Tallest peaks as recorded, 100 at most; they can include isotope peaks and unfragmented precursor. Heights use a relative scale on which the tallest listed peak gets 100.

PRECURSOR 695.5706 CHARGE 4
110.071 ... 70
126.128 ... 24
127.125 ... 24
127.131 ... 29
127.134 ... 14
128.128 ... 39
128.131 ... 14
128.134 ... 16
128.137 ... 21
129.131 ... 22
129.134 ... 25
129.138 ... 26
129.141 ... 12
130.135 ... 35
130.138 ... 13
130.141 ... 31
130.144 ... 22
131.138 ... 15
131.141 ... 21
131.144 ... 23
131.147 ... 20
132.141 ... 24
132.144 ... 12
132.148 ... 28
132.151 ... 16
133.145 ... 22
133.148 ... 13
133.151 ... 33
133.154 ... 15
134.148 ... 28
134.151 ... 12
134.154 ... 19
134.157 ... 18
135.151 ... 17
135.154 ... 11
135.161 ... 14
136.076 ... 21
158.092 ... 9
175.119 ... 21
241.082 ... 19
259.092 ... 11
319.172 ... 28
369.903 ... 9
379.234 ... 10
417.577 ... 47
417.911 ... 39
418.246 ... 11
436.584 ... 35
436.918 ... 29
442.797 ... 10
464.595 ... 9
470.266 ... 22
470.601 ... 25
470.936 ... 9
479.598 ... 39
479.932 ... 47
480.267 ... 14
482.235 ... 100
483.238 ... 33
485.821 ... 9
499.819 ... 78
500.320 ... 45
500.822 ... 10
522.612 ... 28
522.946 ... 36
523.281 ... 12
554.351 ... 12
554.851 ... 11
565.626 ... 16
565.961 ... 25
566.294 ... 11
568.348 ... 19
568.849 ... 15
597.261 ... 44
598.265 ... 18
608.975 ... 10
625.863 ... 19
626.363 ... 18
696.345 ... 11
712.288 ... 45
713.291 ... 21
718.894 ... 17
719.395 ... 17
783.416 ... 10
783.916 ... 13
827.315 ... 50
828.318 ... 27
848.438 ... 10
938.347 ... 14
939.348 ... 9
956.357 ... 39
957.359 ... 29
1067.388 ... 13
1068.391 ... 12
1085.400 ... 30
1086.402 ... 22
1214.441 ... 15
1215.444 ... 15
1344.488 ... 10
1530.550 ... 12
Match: [TMTpro]-K[TMTpro]FNHDGEEEEEDDDYGSR (very strong)
Theoretical neutral mass: 2778.2502 Da
Mass error: +1.1 ppm
Share of listed intensity explained: 93%
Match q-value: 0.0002
Organism: Homo sapiens
Residues the ladder does not order: K1-F2, G16-S17
Assigned peaks:
mz,ion
110.07,imm. H
126.13,tag reporter
127.13,tag reporter
127.13,tag reporter
127.13,tag reporter
128.13,tag reporter
128.13,tag reporter
128.13,tag reporter
128.14,tag reporter
129.13,tag reporter
129.13,tag reporter
129.14,tag reporter
129.14,tag reporter
130.14,tag reporter
130.14,tag reporter
130.14,tag reporter
130.14,tag reporter
131.14,tag reporter
131.14,tag reporter
131.14,tag reporter
131.15,tag reporter
132.14,tag reporter
132.14,tag reporter
132.15,tag reporter
132.15,tag reporter
133.15,tag reporter
133.15,tag reporter
133.15,tag reporter
133.15,tag reporter
134.15,tag reporter
134.15,tag reporter
134.15,tag reporter
134.16,tag reporter
135.15,tag reporter
135.15,tag reporter
135.16,tag reporter
136.08,imm. Y
158.09,y1-NH3
175.12,y1
241.08,internal EE-H2O
259.09,internal EE
319.17,y3
379.23,b4 3+
417.58,b5 3+
417.91,b5 3+ iso1
418.25,b5 3+ iso2
436.58,b6 3+
436.92,b6 3+ iso1
442.80,b2 2+
479.60,b7 3+
479.93,b7 3+ iso1
480.27,b7 3+ iso2
482.24,y4
483.24,y4 iso1
499.82,b3 2+
500.32,b3 2+ iso1
500.82,b3 2+ iso2
522.61,b8 3+
522.95,b8 3+ iso1
523.28,b8 3+ iso2
565.63,b9 3+
565.96,b9 3+ iso1
566.29,b9 3+ iso2
568.35,b4 2+
568.85,b4 2+ iso1
597.26,y5
598.27,y5 iso1
625.86,b5 2+
626.36,b5 2+ iso1
712.29,y6
713.29,y6 iso1
718.89,b7 2+
719.40,b7 2+ iso1
783.42,b8 2+
783.92,b8 2+ iso1
827.32,y7
828.32,y7 iso1
938.35,y8-H2O
939.35,y8-H2O iso1
956.36,y8
957.36,y8 iso1
1067.39,y9-H2O
1068.39,y9-H2O iso1
1085.40,y9
1086.40,y9 iso1
1214.44,y10
1215.44,y10 iso1

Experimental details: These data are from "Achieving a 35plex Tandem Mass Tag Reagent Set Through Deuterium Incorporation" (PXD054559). The material is from Homo sapiens. Sample details: material: cells. Digest: trypsin. Spectra were acquired by HCD fragmentation.